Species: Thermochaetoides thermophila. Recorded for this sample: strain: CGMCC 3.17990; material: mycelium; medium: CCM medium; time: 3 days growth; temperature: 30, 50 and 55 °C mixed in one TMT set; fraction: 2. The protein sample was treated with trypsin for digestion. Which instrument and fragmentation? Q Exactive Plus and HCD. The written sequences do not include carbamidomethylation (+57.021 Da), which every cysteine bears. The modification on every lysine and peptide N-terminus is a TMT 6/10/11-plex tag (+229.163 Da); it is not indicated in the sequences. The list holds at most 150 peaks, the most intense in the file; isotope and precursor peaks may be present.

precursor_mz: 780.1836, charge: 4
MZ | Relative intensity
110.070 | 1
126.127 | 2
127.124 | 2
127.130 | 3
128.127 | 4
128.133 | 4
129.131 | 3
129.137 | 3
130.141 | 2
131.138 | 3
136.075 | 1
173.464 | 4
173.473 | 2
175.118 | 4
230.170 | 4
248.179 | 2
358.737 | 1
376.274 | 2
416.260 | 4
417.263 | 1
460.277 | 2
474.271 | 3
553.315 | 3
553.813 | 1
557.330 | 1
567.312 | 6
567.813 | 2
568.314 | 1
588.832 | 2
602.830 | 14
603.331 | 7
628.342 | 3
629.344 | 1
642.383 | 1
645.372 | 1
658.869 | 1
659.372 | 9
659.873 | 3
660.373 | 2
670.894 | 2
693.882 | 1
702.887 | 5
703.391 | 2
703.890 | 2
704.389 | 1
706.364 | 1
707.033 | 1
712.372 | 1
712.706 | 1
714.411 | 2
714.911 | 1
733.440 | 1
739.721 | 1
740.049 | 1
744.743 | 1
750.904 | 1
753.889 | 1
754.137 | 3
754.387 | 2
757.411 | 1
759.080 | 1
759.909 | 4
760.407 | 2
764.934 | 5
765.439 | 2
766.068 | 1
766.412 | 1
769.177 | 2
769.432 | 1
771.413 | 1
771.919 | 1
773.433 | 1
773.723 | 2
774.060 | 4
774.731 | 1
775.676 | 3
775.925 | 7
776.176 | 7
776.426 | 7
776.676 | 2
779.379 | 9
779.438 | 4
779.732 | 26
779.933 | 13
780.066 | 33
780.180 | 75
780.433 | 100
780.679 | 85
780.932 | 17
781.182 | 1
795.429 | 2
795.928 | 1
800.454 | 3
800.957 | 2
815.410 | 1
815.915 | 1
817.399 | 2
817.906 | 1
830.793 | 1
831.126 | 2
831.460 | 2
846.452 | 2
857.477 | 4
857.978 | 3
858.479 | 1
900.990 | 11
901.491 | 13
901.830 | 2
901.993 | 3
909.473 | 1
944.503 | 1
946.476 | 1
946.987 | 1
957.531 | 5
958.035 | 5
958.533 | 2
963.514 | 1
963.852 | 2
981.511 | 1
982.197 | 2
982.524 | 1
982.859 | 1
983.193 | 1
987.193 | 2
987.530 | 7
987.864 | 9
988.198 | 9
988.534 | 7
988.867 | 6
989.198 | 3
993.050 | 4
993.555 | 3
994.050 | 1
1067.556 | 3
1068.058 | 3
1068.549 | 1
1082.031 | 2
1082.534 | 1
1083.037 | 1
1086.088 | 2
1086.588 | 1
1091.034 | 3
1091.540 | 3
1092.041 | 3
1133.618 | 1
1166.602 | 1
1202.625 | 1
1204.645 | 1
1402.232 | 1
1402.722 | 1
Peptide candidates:
#1 KEACWAISNATSGGLQKPDQIR, probability 99%
Molecular formula: C127[13C]12H228N35[15N]3O40S | Bonds covered: 15 of 21 | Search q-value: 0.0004 | Taxon: Chaetomium thermophilum | Precursor neutral mass: 3116.705 Da | Order not fixed by the main ion series: K1-E2, A3-C4, G14-L15, Q16-K17, P18-D19, Q20-I21
Annotated peaks:
mz,ion
126.127,reporter ion
127.124,reporter ion
127.130,reporter ion
128.127,reporter ion
128.133,reporter ion
129.131,reporter ion
129.137,reporter ion
130.141,reporter ion
131.138,reporter ion
175.118,y(1)
230.170,cleaved tag
358.737,b(2)++
416.260,y(3)
417.263,y(3) 13C
474.271,b(4)++
557.330,y(7)++
567.312,b(5)++
567.813,b(5)++ 13C
568.314,b(5)++ 13C2
602.830,b(6)++
603.331,b(6)++ 13C
628.342,y(5)
629.344,y(5) 13C
642.383,y(9)++
659.372,b(7)++
659.873,b(7)++ 13C
660.373,b(7)++ 13C2
670.894,y(10)++
693.882,b(8)-H2O++
702.887,b(8)++
703.391,b(8)++ 13C
703.890,b(8)++ 13C2
704.389,b(8)++ 13C3
714.411,y(11)++
714.911,y(11)++ 13C
750.904,b(9)-H2O++
759.909,b(9)++
760.407,b(9)++ 13C
764.934,y(12)++
765.439,y(12)++ 13C
775.676,p-H2O++++
775.925,p-NH3++++
776.176,p-NH3++++ 13C
776.426,p-NH3++++ 13C2
776.676,p-NH3++++ 13C3
780.180,p++++
780.433,p++++ 13C
780.679,p++++ 13C2
780.932,p++++ 13C3
795.429,b(10)++
795.928,b(10)++ 13C
800.454,y(13)++
800.957,y(13)++ 13C
830.793,b(17)+++
831.126,b(17)+++ 13C
831.460,b(17)+++ 13C2
857.477,y(14)++
857.978,y(14)++ 13C
858.479,y(14)++ 13C2
900.990,y(15)++
901.491,y(15)++ 13C
901.993,y(15)++ 13C2
909.473,b(13)-NH3++
957.531,y(16)++
958.035,y(16)++ 13C
958.533,y(16)++ 13C2
993.050,y(17)++
993.555,y(17)++ 13C
994.050,y(17)++ 13C2
1086.088,y(18)++
1086.588,y(18)++ 13C
1133.618,b(5)
1204.645,b(6)